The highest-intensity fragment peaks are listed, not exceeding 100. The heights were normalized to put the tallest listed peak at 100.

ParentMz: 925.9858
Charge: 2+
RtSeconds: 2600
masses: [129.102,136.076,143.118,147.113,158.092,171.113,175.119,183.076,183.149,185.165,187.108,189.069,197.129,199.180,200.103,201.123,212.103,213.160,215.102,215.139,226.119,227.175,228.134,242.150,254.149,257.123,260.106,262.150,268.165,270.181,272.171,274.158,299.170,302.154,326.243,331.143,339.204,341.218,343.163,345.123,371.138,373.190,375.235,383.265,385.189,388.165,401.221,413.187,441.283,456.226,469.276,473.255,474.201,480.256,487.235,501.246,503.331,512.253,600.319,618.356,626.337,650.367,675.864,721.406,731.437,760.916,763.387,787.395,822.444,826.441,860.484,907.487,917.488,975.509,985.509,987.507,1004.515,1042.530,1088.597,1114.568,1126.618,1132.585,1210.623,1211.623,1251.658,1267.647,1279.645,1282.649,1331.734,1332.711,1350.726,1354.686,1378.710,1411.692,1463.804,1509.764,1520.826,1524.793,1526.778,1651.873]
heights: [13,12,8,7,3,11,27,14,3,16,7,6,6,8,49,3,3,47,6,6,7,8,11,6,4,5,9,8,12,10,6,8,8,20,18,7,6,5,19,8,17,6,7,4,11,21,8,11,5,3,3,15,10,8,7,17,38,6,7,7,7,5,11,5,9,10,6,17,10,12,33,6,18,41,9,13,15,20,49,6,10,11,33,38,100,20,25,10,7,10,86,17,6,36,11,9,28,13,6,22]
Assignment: AQMGIVYIDEIDKISR
Confidence in the match: almost certain
Mods: none
Molecular formula: C81H135N21O26S
Mass error: -2.0 ppm
Matched intensity: 57%
Observed mass: 1849.957 Da
Peak assignments:
136.076  imm Y
143.118  int GI-CO
158.092  y1-NH3
171.113  int GI
175.119  y1
183.076  b2-NH3
185.165  int IV-CO
189.069  int MG
200.103  b2
201.123  int IS
213.160  int IV
260.106  int QM
262.150  y2
270.181  int GIV
302.154  int MGI
331.143  b3
371.138  b4-NH3
375.235  y3
388.165  b4
401.221  int MGIV
473.255  a5
501.246  b5
503.331  y4
600.319  b6
618.356  y5
626.337  y10++
675.864  y11++
731.437  y6
760.916  y13++
763.387  b7
826.441  y14++
860.484  y7
975.509  y8
1088.597  y9
1251.658  y10
1332.711  y11-H2O
1350.726  y11
1463.804  y12
1520.826  y13
1651.873  y14

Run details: Peptides were produced with trypsin as the protease. Data were collected on Q Exactive.